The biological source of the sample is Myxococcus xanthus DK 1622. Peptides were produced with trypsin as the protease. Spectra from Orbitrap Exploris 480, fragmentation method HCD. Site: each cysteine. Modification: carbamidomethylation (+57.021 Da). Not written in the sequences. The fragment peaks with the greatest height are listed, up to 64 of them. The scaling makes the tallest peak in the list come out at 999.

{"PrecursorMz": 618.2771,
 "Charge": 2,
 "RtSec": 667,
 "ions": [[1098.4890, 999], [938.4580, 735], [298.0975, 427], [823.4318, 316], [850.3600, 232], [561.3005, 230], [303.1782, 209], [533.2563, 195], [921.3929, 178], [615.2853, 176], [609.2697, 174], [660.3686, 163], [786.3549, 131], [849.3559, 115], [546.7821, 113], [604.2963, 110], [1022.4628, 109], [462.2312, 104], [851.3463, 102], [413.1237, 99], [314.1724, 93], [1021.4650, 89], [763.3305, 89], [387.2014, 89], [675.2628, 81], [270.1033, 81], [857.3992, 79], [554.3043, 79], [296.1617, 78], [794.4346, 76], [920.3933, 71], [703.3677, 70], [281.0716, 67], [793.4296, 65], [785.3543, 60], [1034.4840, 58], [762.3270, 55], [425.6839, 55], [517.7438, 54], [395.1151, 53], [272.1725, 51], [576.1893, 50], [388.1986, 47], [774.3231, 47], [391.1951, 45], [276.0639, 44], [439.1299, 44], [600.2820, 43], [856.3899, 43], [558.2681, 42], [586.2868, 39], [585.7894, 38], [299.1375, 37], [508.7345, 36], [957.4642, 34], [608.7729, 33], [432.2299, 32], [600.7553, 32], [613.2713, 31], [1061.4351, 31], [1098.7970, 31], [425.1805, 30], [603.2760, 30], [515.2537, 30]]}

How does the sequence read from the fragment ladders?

The precursor appears at m/z 618.2771 with charge 2+; its neutral mass is 1234.540 Da.

The y series goes from the C-terminus, and its starting value is water plus a proton (19.018):
y 391.1951: +372.1773 = perhaps W + W
y 462.2312: +71.0361 = A
y 561.3005: +99.0693 = V
y 660.3686: +99.0681 = V
y 823.4318: +163.0632 = Y
y 938.4580: +115.0262 = D
y 1098.4890: +160.0310 = C(+57.02)
Going from the last y ion to the whole peptide (MH+): 137.06 = H

The b-ion series, read from the N-terminus, with a start of 1.007 (one proton):
b2 298.0975: +297.0902 = a gap, perhaps C(+57.02) + H
b3 413.1237: +115.0262 = D
b4 576.1893: +163.0656 = Y
b5 675.2628: +99.0735 = V
b6 774.3231: +99.0603 = V
b 1061.4351: +287.1120 = a gap, perhaps T + W
From the last b ion to the whole peptide (MH+ - H2O): 156.10 = R

Across the two ladders, b 1061.4351 to the complement of y 391.1951: 216.08 = a gap, perhaps D + T, or E + S

Sequence with mass gaps: HCDYVVA[216.08 Da]R.

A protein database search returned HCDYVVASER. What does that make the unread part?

216.08 Da is SE, whose residues add up to 216.075.
Total: 1234.540 Da calculated, 1234.540 Da from the precursor.

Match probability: 99%
Fragment assignments:
391.1951 y3
462.2312 y4
561.3005 y5
660.3686 y6
823.4318 y7
938.4580 y8
1098.4890 y9
298.0975 b2
413.1237 b3
576.1893 b4
675.2628 b5
774.3231 b6
1061.4351 b9
395.1151 b3-18
270.1033 a2
609.2697 prec-18(2+)
276.0639 internal CD
439.1299 internal CDY